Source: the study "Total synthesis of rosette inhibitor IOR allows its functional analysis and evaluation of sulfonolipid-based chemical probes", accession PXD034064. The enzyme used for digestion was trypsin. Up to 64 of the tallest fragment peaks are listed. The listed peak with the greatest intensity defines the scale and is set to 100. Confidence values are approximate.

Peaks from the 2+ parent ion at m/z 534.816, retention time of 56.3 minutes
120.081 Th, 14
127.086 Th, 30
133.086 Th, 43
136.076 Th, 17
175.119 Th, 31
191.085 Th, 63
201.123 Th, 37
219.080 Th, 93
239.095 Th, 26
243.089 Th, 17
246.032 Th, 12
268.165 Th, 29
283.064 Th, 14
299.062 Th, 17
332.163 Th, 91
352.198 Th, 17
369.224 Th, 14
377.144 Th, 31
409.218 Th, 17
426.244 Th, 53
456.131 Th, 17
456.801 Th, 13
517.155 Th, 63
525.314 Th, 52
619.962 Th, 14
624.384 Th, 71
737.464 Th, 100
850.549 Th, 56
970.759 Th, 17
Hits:
1) M[Oxidation]ALIVVGPPR (very strong, 99%)
Modified residues: oxidation on M1
Molecular formula: C48H85N13O12S
Calculated mass: 1067.6161 Da
Explained intensity: 64%
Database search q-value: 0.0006
From protein: Adenylate kinase (PTSG_04870, F2U8V4)
Location: 1198-1207
Species: Salpingoeca rosetta
Order not fixed by the main ion series: M1-A2
Peak identities: y1 = 175.119, a2 = 191.085, b2 = 219.080, b3-CH4SO = 268.165, b3 = 332.163, y3-NH3 = 352.198, y3 = 369.224, y4-NH3 = 409.218, y4 = 426.244, y5 = 525.314, y6 = 624.384, y7 = 737.464, y8 = 850.549